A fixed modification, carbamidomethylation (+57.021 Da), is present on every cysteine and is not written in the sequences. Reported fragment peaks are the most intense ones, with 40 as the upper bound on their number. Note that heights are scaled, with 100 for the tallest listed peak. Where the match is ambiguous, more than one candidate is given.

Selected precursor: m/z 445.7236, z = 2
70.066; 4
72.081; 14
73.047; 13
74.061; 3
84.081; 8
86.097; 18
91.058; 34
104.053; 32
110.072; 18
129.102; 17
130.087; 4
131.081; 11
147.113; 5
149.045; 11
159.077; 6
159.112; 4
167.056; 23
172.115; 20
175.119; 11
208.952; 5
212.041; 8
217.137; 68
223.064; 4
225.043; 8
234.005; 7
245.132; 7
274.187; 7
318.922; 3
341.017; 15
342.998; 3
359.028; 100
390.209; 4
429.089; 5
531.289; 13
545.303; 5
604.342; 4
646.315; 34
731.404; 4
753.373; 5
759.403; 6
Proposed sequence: MIDQEVR
Posterior probability: 99%
Other candidates: none close
Modifications: none | Molecular formula: C36H63N11O13S | Intensity explained: 37% | Bond coverage: 5 of 6 | Protein match: ATP-dependent zinc metalloprotease FtsH (ftsH, Q9HV48) | Order taken from the database: Q4-E5
Marked peaks: Imm-V 72.081; Imm-L/I 86.097; Imm-M 104.053; y1 175.119; a2 217.137; b2 245.132; y2 274.187; y4 531.289; y5 646.315; y6 759.403

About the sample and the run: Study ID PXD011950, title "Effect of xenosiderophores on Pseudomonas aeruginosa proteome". In terms of species, the sample is from Pseudomonas aeruginosa PAO1. Recorded for this sample: strain: PAO1; material: cell lysate; medium: iron-starvation medium. Digestion was done with trypsin. What were the spectra measured on? Q Exactive.